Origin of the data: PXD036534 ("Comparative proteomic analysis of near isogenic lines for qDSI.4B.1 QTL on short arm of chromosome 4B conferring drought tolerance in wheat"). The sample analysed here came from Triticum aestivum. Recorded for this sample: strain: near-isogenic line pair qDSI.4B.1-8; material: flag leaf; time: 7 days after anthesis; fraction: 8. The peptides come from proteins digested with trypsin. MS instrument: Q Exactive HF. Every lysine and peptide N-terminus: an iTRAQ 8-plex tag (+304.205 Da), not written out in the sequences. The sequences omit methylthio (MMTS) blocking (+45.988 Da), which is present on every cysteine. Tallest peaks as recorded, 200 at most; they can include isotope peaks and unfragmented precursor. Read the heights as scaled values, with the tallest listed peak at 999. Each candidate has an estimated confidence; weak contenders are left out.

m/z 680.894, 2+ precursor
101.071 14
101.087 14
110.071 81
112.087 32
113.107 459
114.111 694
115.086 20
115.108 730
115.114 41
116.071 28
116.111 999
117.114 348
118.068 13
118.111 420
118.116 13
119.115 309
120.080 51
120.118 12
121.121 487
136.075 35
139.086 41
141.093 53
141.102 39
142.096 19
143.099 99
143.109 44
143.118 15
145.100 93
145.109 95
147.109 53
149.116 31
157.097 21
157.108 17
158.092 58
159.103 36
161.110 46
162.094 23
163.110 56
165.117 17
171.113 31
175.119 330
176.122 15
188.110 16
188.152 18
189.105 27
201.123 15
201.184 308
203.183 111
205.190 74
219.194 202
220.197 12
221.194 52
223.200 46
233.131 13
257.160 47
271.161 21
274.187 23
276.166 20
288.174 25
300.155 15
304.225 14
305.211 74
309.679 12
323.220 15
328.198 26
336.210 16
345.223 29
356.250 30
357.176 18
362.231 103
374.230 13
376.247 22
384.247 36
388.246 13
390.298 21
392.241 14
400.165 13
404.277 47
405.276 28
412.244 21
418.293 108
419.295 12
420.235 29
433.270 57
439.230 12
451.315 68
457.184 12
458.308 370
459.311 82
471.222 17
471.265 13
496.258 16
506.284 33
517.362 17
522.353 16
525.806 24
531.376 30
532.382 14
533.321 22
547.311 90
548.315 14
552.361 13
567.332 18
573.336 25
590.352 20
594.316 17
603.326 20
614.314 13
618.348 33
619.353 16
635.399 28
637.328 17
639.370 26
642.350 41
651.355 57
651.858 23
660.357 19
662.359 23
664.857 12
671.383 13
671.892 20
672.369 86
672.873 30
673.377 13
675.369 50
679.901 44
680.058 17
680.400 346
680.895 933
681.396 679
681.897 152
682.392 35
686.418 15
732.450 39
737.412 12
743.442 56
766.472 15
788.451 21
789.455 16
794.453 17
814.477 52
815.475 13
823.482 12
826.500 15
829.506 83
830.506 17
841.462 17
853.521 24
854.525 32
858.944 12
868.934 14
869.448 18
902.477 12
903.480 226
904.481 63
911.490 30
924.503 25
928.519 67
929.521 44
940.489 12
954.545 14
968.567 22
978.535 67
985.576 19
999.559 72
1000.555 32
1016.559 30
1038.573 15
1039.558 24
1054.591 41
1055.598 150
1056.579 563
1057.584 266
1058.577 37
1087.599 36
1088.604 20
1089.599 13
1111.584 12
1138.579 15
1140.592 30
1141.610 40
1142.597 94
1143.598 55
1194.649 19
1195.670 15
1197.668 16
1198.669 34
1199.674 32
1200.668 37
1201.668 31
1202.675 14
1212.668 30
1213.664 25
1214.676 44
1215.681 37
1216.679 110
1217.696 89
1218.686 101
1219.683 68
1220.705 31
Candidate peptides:
1) GANAGLDIAVR (99%)
Modifications: only the fixed ones | Calculated monoisotopic mass: 1359.7777 Da | Matched intensity: 58% | Cleavages seen: 10 of 10 | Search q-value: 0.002 | Observed mass: 1359.773 Da | Stretches of unproven order: none
Peak assignments: imm(R-17) = 112.087, reporter ion = 113.107, reporter ion = 114.111, reporter ion = 115.108, reporter ion = 115.114, reporter ion = 116.111, reporter ion = 117.114, reporter ion = 118.111, reporter ion = 118.116, reporter ion = 119.115, reporter ion = 120.118, reporter ion = 121.121, y1-18 = 157.108, y1-17 = 158.092, y1 = 175.119, y1 M+1 = 176.122, y2-17 = 257.160, y2 = 274.187, internal DIA = 300.155, intact tag = 305.211, y3-17 = 328.198, y3 = 345.223, internal AGLD = 357.176, b1 = 362.231, b2 = 433.270, y4 = 458.308, y4 M+1 = 459.311, b3 = 547.311, b3 M+1 = 548.315, y5 = 573.336, a4 = 590.352, b4 = 618.348, b4 M+1 = 619.353, parent-18^2+ = 671.892, b5 = 675.369, parent^2+ = 680.895, parent^2+ M+1 = 681.396, parent^2+ M+2 = 681.897, y6 = 686.418, y7 = 743.442, b6 = 788.451, b6 M+1 = 789.455, y8 = 814.477, y8 M+1 = 815.475, b7 = 903.480, b7 M+1 = 904.481, y9-17 = 911.490, y9 = 928.519, y9 M+1 = 929.521, y10 = 999.559, y10 M+1 = 1000.555, b8 = 1016.559, b9 = 1087.599, b9 M+1 = 1088.604, b9 M+2 = 1089.599